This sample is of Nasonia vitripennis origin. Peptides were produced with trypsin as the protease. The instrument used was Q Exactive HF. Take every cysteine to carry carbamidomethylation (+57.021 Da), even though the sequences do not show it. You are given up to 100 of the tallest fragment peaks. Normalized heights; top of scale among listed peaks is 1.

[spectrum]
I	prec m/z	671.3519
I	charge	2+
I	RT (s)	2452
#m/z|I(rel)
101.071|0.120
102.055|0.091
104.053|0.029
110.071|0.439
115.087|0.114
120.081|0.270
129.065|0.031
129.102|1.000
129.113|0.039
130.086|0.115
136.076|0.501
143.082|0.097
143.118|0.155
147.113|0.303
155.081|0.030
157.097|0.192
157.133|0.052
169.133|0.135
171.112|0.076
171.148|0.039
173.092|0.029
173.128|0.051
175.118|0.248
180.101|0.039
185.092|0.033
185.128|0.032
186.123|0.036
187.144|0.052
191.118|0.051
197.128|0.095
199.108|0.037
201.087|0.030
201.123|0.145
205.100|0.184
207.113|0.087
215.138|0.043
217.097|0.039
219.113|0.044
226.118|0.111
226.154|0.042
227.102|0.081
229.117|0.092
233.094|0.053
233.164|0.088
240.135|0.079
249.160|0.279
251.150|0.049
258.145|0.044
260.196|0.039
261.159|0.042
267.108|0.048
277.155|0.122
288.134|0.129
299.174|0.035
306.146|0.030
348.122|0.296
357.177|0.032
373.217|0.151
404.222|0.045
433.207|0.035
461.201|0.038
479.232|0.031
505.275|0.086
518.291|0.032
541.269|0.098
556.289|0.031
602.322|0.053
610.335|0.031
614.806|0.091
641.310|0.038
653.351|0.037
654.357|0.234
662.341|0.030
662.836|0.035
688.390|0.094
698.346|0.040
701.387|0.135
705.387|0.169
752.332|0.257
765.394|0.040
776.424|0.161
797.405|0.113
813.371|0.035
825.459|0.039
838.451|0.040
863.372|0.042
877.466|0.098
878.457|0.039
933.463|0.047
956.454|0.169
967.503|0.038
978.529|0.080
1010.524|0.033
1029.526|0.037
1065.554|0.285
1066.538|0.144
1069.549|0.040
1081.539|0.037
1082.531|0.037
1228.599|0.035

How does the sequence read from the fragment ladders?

The precursor is at m/z 671.3519, its charge is 2+, and its neutral mass is 1340.689 Da.

y series (read from the C-terminus; start 19.018, water plus a proton):
y1 175.118: +156.100 = R
y? 404.222: +229.104 = possibly Q + T
y? 505.275: +101.053 = T
y? 705.387: +200.112 = possibly L/I + S, or T + V
y? 776.424: +71.037 = A
y? 877.466: +101.042 = T
y? 978.529: +101.063 = T
y? 1065.554: +87.025 = S
y? 1228.599: +163.045 = Y
What remains between the final y ion and the whole peptide (MH+)? 113.10 = L/I

Starting from a proton (1.007), the b series reads from the N-terminus:
b2 277.155: +276.148 = possibly L/I + Y
b? 1066.538: +789.383 = an unread stretch
From the last b ion up to MH+ less water: 257.15 = possibly E + K, or R + T

Between the cleavages of b 1066.538 and y 404.222, by the precursor mass: 128.06 = possibly Q, or A + G
Between the cleavages of b 1066.538 and y 175.118, by the precursor mass: 101.05 = T

Putting the steps together: LYSTTA[200.112 Da]T[128.06 Da]TR. This is not a full sequence. L stands for leucine or isoleucine, which have the same mass.

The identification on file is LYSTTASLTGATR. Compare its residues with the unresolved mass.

Gap 200.112 -> SL (200.116)
Gap 128.06 -> GA (128.059)
Total: 1340.694 Da calculated, 1340.689 Da from the precursor.

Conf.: high
Interpreted peaks: 129.113 (immonium R) | 136.076 (immonium Y) | 175.118 (y1) | 249.160 (a2) | 277.155 (b2) | 404.222 (y4) | 505.275 (y5) | 614.806 (y12^2+) | 662.341 (precursor-H2O^2+) | 662.836 (precursor-NH3^2+) | 705.387 (y7) | 776.424 (y8) | 877.466 (y9) | 978.529 (y10) | 1065.554 (y11) | 1066.538 (b11) | 1228.599 (y12)